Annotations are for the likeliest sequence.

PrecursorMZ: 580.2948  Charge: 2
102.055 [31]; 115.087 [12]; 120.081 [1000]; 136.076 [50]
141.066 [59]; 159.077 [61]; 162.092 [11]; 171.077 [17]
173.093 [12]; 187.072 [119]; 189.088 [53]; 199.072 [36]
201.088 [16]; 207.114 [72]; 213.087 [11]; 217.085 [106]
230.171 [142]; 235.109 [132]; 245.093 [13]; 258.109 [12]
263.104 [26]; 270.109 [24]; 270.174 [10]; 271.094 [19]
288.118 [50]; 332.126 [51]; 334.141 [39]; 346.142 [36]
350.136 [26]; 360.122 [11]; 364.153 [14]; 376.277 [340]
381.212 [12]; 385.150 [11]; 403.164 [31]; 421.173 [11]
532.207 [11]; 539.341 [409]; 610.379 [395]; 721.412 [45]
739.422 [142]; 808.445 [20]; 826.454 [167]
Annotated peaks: immonium E at 102.06, immonium F at 120.08, immonium Y at 136.08, a2 at 159.08, int EA-CO at 173.09, b2 at 187.07, int EA at 201.09, int FS-CO at 207.11, cleaved tag at 230.17, int FS at 235.11, int DF at 263.10, int SEA-H2O at 270.11, int SEA at 288.12, int DFS-H2O at 332.13, b3 at 334.14, int FSE-H2O at 346.14, int DFS at 350.14, int FSE at 364.15, y1 at 376.28, b4-H2O at 403.16, b4 at 421.17, b5-H2O at 532.21, y2 at 539.34, y3 at 610.38, y4-H2O at 721.41, y4 at 739.42, y5-H2O at 808.45, y5 at 826.45
Candidates:
#1 ADFSEAYK[TMT6plex] (0.99)
Precursor mass error: -0.8 ppm; Explained intensity: 90%; Bonds covered: 6 of 7; Precursor neutral mass: 1158.575 Da; Residues whose order the peaks leave open: A1-D2

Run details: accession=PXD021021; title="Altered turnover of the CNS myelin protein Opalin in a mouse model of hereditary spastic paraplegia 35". The sample originates from Mus musculus. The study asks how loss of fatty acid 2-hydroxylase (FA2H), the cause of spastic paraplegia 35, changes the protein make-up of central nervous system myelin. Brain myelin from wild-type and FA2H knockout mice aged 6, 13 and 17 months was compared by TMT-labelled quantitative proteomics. Conditions of this sample: material: brain myelin; mixed conditions: wild type and FA2H knockout at 6, 13 and 17 months. Proteolytic enzyme: trypsin. What were the spectra measured on? LTQ Orbitrap Velos. Note that fragments of known charge are reported as if singly charged.